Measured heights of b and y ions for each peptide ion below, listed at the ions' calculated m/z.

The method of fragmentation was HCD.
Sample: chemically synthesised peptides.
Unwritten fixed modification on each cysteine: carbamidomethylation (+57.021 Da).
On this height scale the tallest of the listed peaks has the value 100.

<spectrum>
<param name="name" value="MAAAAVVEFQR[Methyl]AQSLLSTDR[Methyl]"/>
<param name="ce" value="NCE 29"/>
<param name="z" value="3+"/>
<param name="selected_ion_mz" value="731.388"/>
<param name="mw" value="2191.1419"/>
<moz>189.135 203.085 274.122 345.159 416.196 515.265 587.831 605.325 651.860 725.394 789.915 805.441 839.450 888.984 924.502 960.021 995.539 1031.058</moz>
<intensity>9 20 33 13 17 5 4 3 4 31 39 5 100 72 74 30 48 26</intensity>
<annotation>"y1" "b2" "b3" "b4" "b5" "b6" "y10++" "y5" "y11++" "y12++" "y13++" "y7" "y14++" "y15++" "y16++" "y17++" "y18++" "y19++"</annotation>
</spectrum>

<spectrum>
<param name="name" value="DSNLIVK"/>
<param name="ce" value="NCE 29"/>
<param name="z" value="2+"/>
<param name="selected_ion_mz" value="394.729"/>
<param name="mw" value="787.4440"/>
<moz>147.113 203.066 246.181 317.109 359.265 430.193 472.349 586.392 673.424</moz>
<intensity>100 26 76 21 33 16 38 56 16</intensity>
<annotation>"y1" "b2" "y2" "b3" "y3" "b4" "y4" "y5" "y6"</annotation>
</spectrum>

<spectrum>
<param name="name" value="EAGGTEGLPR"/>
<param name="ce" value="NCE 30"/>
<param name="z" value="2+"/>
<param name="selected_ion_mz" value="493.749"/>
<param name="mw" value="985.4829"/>
<moz>175.119 201.087 272.172 286.164 336.687 385.256 416.178 442.277 571.320 672.367 729.389 786.410 857.448</moz>
<intensity>14 15 77 1 5 11 1 100 67 25 14 84 5</intensity>
<annotation>"y1" "b2" "y2" "y5++" "y6++" "y3" "b5" "y4" "y5" "y6" "y7" "y8" "y9"</annotation>
</spectrum>

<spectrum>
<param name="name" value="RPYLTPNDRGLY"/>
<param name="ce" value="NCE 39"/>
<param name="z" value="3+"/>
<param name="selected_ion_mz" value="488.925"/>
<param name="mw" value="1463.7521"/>
<moz>182.081 254.161 295.165 316.182 417.224 417.709 508.288 530.309 557.294 585.804 623.315 631.356 737.358 834.410 935.458 957.479</moz>
<intensity>51 31 2 9 100 23 23 81 9 7 17 21 41 61 2 2</intensity>
<annotation>"y1" "b2" "y2" "b5++" "b3" "y7++" "y4" "b4" "b9++" "b10++" "y5" "b5" "y6" "y7" "y8" "b8"</annotation>
</spectrum>

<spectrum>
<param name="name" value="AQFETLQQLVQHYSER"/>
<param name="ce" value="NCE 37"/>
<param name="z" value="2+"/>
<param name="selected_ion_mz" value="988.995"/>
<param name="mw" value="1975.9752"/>
<moz>175.119 200.103 347.171 391.194 554.257 691.316 819.374 918.443 1031.527 1159.585 1287.644 1400.728 1501.776</moz>
<intensity>46 100 22 24 25 54 51 41 44 35 59 29 35</intensity>
<annotation>"y1" "b2" "b3" "y3" "y4" "y5" "y6" "y7" "y8" "y9" "y10" "y11" "y12"</annotation>
</spectrum>